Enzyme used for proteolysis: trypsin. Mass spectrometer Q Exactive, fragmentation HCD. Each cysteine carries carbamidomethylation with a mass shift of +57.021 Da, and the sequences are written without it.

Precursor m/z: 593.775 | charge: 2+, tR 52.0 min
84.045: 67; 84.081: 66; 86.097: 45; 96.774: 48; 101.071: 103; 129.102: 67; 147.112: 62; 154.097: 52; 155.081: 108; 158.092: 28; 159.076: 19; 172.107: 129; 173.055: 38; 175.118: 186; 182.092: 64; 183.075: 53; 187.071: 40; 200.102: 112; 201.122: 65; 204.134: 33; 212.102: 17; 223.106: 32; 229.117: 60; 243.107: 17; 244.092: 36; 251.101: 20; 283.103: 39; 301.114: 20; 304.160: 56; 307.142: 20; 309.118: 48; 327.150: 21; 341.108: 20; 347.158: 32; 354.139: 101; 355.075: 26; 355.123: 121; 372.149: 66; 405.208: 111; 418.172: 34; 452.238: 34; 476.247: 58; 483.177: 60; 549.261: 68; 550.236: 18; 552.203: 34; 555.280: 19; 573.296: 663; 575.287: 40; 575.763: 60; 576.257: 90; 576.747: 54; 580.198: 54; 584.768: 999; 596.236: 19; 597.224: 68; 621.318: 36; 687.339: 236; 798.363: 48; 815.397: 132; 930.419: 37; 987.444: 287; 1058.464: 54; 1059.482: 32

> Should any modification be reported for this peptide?
Nope.

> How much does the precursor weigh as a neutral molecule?
Computed: 1185.535 Da. Method: (m/z − 1.00728) × 2.

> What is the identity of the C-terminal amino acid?
Arginine (R).

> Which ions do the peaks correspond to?
175.118 -> y1 +R, 304.160 -> y2 +E, 405.208 -> y3 +T, 476.247 -> y4 +A, 573.296 -> y5 +P, 687.339 -> y6 +N, 815.397 -> y7 +Q, 930.419 -> y8 +D, 987.444 -> y9 +G, 200.102 -> b2 +QA, 372.149 -> b4 +GD, 158.092 -> y1-NH3, 555.280 -> y5-H2O, 798.363 -> y7-NH3, 182.092 -> b2-H2O, 183.075 -> b2-NH3, 354.139 -> b4-H2O, 355.123 -> b4-NH3, 483.177 -> b5-NH3, 596.236 -> b6-H2O, 597.224 -> b6-NH3, 101.071 -> a1, 172.107 -> a2, 584.768 -> prec-H2O^2, 173.055 -> int. GD, 212.102 -> int. NP, 243.107 -> int. QN, 244.092 -> int. DQ, 301.114 -> int. GDQ, 84.045 -> Imm-E-H2O

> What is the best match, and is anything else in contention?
{"QAGDQNPATER": "99%"}

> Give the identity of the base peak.
You are looking at prec-H2O^2 at m/z 584.768, which corresponds to the whole peptide after loss of water.

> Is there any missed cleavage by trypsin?
None were missed.